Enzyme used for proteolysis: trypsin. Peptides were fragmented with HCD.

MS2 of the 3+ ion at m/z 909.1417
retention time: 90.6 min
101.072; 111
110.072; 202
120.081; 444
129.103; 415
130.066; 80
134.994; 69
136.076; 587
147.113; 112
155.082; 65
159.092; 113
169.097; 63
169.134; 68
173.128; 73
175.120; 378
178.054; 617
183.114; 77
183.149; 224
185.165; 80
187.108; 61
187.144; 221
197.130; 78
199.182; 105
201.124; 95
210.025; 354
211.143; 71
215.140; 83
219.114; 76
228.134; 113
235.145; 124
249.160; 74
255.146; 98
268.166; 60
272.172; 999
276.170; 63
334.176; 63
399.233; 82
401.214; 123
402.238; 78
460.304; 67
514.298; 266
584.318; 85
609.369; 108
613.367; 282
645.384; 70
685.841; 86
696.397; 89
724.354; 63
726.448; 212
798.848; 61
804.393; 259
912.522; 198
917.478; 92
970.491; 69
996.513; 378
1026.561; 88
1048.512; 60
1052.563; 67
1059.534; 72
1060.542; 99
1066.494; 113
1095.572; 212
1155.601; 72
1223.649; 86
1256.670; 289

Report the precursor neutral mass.
First m/z − 1.00728, then × 3: 2724.403 Da.

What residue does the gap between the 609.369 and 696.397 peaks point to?
Difference 87.028, in line with serine (S) (residue mass 87.032).

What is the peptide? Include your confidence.
LREPLSGQDVQM[+15.9949]VTENWLVLEPR
Estimated confidence: 0.99

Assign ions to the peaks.
| m/z | ion |
|---|---|
| 101.072 | immonium Q |
| 159.092 | immonium W |
| 173.128 | int. LS-CO |
| 175.120 | y1 |
| 183.114 | int. LS-H2O |
| 183.149 | int. PL-CO |
| 201.124 | int. LS |
| 211.143 | int. PL |
| 228.134 | int. VQ |
| 255.146 | y2-NH3 |
| 272.172 | y2 |
| 399.233 | b3 |
| 401.214 | y3 |
| 514.298 | y4 |
| 609.369 | b5 |
| 613.367 | y5 |
| 685.841 | b12(2+) |
| 696.397 | b6 |
| 726.448 | y6 |
| 912.522 | y7 |
| 996.513 | b9 |
| 1026.561 | y8 |
| 1048.512 | b18-NH3(2+) |
| 1095.572 | b10 |
| 1155.601 | y9 |
| 1223.649 | b11 |
| 1256.670 | y10 |

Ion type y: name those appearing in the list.
y1, y2, y3, y4, y5, y6, y7, y8, y9 and y10.